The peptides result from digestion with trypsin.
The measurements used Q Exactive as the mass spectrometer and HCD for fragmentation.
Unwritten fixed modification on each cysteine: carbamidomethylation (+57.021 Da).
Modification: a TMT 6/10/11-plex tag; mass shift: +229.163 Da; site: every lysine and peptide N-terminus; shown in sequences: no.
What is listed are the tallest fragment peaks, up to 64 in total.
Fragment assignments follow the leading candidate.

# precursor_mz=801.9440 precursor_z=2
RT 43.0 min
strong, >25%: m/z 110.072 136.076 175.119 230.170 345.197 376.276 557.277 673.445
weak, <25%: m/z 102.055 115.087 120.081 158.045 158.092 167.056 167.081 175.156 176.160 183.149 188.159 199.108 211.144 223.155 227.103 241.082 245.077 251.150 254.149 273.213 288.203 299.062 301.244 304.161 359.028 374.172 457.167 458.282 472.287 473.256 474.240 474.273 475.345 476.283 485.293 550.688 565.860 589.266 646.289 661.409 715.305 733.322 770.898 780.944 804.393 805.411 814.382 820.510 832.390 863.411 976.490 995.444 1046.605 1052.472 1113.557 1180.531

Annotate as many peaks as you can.
mz,ion
376.276,y1
475.345,y2
673.445,y4
820.510,y5
1046.605,y7
345.197,b1
557.277,b3
374.172,int. PEF
102.055,imm. E
120.081,imm. F
230.170,whole tag

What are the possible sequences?
DPDPEFPTVK
Chance of being right: 99%

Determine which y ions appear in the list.
y1, y2, y4, y5 and y7.

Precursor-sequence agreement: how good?
m/z (calc) = 801.9426; error = +1.7 ppm.

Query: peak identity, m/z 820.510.
Peak at m/z 820.510, assigned y5: the last 5 residues (FPTVK), charge 1+.